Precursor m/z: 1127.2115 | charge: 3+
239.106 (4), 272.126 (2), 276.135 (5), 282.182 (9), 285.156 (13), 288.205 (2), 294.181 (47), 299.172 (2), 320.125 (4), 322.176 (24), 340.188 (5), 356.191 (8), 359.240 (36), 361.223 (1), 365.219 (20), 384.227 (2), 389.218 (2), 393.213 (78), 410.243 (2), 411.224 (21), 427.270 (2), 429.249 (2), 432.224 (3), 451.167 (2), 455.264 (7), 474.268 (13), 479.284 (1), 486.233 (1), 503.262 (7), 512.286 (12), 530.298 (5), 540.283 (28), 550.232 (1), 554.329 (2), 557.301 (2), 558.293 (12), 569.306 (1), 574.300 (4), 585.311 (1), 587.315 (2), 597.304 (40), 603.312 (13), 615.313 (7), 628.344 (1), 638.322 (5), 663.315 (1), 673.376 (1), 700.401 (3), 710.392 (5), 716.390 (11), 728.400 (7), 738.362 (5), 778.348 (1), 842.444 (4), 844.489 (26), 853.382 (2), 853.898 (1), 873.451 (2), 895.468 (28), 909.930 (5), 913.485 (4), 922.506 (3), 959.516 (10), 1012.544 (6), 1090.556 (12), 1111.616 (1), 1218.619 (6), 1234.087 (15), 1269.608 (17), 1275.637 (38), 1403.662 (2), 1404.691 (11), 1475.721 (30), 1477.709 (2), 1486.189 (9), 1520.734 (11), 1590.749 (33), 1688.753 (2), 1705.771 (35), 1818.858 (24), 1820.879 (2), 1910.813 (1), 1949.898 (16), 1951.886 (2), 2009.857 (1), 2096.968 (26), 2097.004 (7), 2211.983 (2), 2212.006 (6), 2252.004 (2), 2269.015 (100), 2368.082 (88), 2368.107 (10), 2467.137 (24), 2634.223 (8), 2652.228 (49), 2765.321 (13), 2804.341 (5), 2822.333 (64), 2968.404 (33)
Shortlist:
#1 EPIAFGLNAVVGDFMLDDAEGQMDKLEDAIR 99%
Calculated mass: 3378.6112 Da
Error: +0.4 ppm
Explained intensity: 84%
Source protein: Elongation factor 1-beta (ef1b, A0A060HCS0)
Taxon: Nitrososphaera viennensis
Precursor neutral mass: 3378.613 Da
Order taken from the database: E1-I3, I30-R31
Assigned peaks: [(2269.015, "y20"), (2368.082, "y21"), (393.213, "b4-H2O"), (2822.333, "y26"), (2652.228, "y24"), (597.304, "b6-H2O"), (1275.637, "y11"), (359.240, "y3"), (1705.771, "y15"), (1590.749, "y14"), (1475.721, "y13"), (895.468, "b9-H2O"), (540.283, "b5-H2O"), (2096.968, "y18"), (844.489, "y7"), (2467.137, "y22"), (1818.858, "y16"), (322.176, "b3-H2O"), (411.224, "b4"), (1269.608, "y23 2+"), (1949.898, "y17"), (1234.087, "y22 2+"), (474.268, "y4"), (285.156, "int. GLN"), (603.312, "y5"), (2765.321, "y25"), (558.293, "b5"), (1090.556, "y9"), (1520.734, "y28 2+"), (716.390, "y6"), (1404.691, "y12"), (959.516, "y8"), (282.182, "int. PIA"), (356.191, "int. GLNA"), (2634.223, "y24-H2O"), (615.313, "b6"), (728.400, "b7"), (1012.544, "b10"), (1218.619, "y10"), (340.188, "b3"), (530.298, "a5"), (276.135, "int. AFG"), (738.362, "y13 2+"), (710.392, "b7-H2O"), (2804.341, "y26-H2O"), (638.322, "y11 2+"), (909.930, "y16 2+"), (913.485, "b9"), (320.125, "int. GDF"), (842.444, "b8"), (700.401, "a7"), (432.224, "int. FGLN"), (587.315, "a6"), (451.167, "int. GDFM"), (2252.004, "y20-NH3"), (853.382, "y15 2+"), (389.218, "int. IAFG"), (299.172, "int. LNA"), (2211.983, "y19"), (384.227, "int. NAVV"), (272.126, "int. VGD"), (1688.753, "y15-NH3"), (288.205, "y2"), (429.249, "int. PIAF"), (1111.616, "b11")]

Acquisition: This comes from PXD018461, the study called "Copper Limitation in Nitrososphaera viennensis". Origin (species): Nitrososphaera viennensis EN76. Sample conditions: strain: EN76; material: cells; treatment: copper limitation (TETA chelator); time: 13 days; extract: TRIzol protein extract. Protease used: trypsin. Instrument: Q Exactive Plus. The software merged each recognised isotope cluster into one peak at charge 1.